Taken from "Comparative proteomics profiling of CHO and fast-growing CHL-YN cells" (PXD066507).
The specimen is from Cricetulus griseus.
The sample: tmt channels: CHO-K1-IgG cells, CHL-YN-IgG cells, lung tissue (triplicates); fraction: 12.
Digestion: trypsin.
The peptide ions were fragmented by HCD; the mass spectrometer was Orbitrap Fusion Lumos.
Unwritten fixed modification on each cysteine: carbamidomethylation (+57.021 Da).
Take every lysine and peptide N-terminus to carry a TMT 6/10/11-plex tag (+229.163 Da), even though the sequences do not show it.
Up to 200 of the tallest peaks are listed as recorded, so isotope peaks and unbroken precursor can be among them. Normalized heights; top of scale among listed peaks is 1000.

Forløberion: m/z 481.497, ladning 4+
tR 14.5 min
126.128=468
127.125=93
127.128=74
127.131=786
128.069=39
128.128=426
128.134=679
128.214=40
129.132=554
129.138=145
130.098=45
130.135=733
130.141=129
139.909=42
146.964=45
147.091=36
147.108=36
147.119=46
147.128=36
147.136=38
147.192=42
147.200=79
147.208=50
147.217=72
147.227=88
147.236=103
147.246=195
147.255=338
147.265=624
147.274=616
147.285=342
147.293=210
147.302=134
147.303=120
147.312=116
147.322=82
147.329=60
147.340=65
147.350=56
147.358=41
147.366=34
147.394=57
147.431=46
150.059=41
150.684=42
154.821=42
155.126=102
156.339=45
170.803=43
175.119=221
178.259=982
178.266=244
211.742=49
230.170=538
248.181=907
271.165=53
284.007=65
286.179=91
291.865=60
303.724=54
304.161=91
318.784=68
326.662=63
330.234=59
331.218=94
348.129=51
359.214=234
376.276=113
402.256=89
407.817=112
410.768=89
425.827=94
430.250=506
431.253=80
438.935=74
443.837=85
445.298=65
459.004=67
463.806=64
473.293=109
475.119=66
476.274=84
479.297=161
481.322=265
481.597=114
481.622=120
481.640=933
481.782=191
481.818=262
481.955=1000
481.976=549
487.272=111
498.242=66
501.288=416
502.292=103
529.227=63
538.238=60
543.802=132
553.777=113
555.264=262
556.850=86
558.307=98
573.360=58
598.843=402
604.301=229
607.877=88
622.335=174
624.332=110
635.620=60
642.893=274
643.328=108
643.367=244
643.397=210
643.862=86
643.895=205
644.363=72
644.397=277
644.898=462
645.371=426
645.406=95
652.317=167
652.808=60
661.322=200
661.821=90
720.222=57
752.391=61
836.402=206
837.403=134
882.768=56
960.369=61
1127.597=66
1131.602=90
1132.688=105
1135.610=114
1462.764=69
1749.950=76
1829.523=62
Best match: EAATNTNRPSPGGHER 0.99
Chemical formula: C75[13C]4H128N27[15N]O28
Intensity explained: 34%
From protein: Nuclear protein 1 (I79_024210, G3IK17)
Taxon: Cricetulus griseus
Fragment ions: {"126.128": "tag reporter", "127.125": "tag reporter", "127.128": "tag reporter", "127.131": "tag reporter", "128.128": "tag reporter", "128.134": "tag reporter", "129.132": "tag reporter", "129.138": "tag reporter", "130.135": "tag reporter", "130.141": "tag reporter", "175.119": "y1", "230.170": "cleaved tag", "304.161": "y2", "326.662": "y6²⁺", "331.218": "a1", "359.214": "b1", "402.256": "a2", "430.250": "b2", "431.253": "b2 13C", "473.293": "a3", "498.242": "y4", "501.288": "b3", "502.292": "b3 13C", "538.238": "y5-NH3", "553.777": "y10²⁺", "555.264": "y5", "604.301": "y11²⁺", "652.317": "y6", "652.808": "y12-NH3²⁺", "661.322": "y12²⁺", "661.821": "y12²⁺ 13C", "836.402": "y8", "837.403": "y8 13C"}